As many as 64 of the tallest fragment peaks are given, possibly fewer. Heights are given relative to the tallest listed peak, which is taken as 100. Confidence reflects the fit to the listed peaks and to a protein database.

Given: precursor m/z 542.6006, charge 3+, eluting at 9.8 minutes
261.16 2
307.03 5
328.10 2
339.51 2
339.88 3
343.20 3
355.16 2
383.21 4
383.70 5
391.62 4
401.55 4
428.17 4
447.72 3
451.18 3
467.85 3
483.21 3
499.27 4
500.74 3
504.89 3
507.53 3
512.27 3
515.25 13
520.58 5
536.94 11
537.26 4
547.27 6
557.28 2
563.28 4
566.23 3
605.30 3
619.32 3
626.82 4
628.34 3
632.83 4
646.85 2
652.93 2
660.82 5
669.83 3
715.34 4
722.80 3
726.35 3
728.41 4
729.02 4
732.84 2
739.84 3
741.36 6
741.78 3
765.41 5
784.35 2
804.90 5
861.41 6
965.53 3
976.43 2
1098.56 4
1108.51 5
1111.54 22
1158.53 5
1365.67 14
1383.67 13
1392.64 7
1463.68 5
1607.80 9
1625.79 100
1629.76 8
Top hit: SRGVDLHEQSQQNK
Probability correct: 90%
PTMs: none; Precursor mass error: -7.2 ppm; Bonds covered: 4 of 13; From protein: Ras-related protein Rab-5B (RAB5B, P61020); Protein's organism: Homo sapiens; Residues the ladder does not order: S1-D5, E8-Q12, N13-K14
Fragment annotation: y2 261.16, y7 861.41, y9 1111.54, b6 628.34, b7 765.41, b7²⁺ 383.21, y4-H2O 499.27, y6-NH3 715.34

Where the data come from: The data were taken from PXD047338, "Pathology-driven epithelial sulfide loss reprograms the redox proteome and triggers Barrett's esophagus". Taxonomy: Homo sapiens. Experimental condition: material: esophageal biopsy. Protein digestion was performed with trypsin. Instrument used: timsTOF Pro 2.